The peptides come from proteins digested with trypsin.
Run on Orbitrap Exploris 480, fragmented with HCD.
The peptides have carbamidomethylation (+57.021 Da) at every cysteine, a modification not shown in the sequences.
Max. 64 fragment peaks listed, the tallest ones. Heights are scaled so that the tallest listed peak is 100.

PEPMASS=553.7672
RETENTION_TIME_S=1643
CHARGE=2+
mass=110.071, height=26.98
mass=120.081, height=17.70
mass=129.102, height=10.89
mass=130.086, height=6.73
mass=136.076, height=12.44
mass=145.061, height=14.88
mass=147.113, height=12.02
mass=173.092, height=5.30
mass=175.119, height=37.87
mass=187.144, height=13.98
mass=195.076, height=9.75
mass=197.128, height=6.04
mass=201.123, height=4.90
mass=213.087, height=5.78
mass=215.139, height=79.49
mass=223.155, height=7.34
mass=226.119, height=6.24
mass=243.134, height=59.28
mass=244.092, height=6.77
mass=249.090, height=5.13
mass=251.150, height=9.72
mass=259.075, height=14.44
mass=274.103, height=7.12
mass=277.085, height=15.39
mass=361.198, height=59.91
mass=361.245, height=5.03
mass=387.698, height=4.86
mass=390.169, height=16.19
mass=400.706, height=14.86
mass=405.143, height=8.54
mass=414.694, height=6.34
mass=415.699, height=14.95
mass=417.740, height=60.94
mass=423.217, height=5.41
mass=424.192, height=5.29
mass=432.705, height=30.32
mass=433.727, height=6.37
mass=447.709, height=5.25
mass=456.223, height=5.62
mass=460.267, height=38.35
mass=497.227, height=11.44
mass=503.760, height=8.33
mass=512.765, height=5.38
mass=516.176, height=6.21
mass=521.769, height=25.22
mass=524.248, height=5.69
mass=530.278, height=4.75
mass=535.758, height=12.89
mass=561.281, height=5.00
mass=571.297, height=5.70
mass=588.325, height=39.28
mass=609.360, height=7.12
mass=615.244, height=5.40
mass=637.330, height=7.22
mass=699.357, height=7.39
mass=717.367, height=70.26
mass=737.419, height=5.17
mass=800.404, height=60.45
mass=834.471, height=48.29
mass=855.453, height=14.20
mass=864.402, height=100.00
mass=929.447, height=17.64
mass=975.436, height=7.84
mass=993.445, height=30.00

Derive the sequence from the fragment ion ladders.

The precursor ion at m/z 553.7672 carries charge 2+, so its neutral mass is 1105.520 Da.

Stepping through the y ions from the C-terminus, beginning from water plus a proton (19.018):
y1 175.119: +156.101 = R
y2 361.198: +186.079 = W
y3 460.267: +99.069 = V
y4 588.325: +128.058 = Q
y5 717.367: +129.042 = E
y6 864.402: +147.035 = M(+15.99)
y7 993.445: +129.043 = E
The whole peptide (MH+) lies 113.08 above the last y ion, matching L/I

b ladder as read from the N-terminus, with a proton (1.007) as the base:
b2 243.134: +242.127 = a mass that would fit E + L/I, or K + N
b3 390.169: +147.035 = M(+15.99)

LEM(+15.99)EQVWR matches; calculated mass 1105.523 Da. The mass differences alone cannot distinguish L from I.

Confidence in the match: 99%
Explained peaks: y1+ (175.119), a2+ (215.139), b2+ (243.134), EM(+15.99)-CO internal (249.090), EM(+15.99)-H2O internal (259.075), EM(+15.99) internal (277.085), y2+ (361.198), b3+ (390.169), y6-CH4SO++ (400.706), M(+15.99)EQ internal (405.143), y6-NH3++ (424.192), y6++ (432.705), y3+ (460.267), y7++ (497.227), parent-CH4SO++ (521.769), y4-NH3+ (571.297), y4+ (588.325), y5-H2O+ (699.357), y5+ (717.367), y6-CH4SO+ (800.404), y6+ (864.402), y7-CH4SO+ (929.447), y7-H2O+ (975.436), y7+ (993.445)